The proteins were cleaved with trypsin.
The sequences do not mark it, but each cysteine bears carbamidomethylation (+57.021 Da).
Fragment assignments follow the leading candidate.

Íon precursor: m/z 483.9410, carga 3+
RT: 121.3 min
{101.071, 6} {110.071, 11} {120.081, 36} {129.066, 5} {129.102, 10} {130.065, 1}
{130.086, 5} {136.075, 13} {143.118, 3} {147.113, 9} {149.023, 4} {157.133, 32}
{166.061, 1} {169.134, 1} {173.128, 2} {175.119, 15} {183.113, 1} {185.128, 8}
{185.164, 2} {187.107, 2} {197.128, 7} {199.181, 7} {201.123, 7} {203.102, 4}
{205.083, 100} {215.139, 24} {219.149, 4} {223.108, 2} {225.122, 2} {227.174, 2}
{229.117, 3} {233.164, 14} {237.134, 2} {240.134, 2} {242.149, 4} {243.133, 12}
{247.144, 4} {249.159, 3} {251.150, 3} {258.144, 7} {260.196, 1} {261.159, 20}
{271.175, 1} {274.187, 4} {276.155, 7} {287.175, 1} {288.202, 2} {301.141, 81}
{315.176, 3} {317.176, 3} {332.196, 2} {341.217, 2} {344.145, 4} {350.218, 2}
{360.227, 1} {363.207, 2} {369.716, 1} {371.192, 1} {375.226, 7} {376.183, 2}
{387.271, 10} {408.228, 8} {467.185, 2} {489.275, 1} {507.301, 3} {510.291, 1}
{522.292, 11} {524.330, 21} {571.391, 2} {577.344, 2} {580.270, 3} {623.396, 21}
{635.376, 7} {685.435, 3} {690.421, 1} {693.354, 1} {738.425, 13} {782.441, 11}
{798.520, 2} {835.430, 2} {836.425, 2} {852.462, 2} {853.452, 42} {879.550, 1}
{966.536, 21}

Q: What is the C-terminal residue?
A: The residue is arginine (R).

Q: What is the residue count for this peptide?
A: Its length is 13 residues.

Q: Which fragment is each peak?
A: 175.119: y1, 274.187: y2, 387.271: y3, 524.330: y4, 623.396: y5, 738.425: y6, 369.716: y6^2, 853.452: y7, 966.536: y8, 129.066: b2, 242.149: b3, 371.192: b4, 507.301: y4-NH3, 836.425: y7-NH3, 101.071: a2, 344.145: int(IN[+0.9840]D), 350.218: int(VHL), 467.185: int(N[+0.9840]DVH), 110.071: imm. H

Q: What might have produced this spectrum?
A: GAIEIIN[+0.9840]DVHLVR
Est. probability: 0.99

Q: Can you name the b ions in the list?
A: b2, b3 and b4.

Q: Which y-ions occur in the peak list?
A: y1, y2, y3, y4, y5, y6, y7 and y8.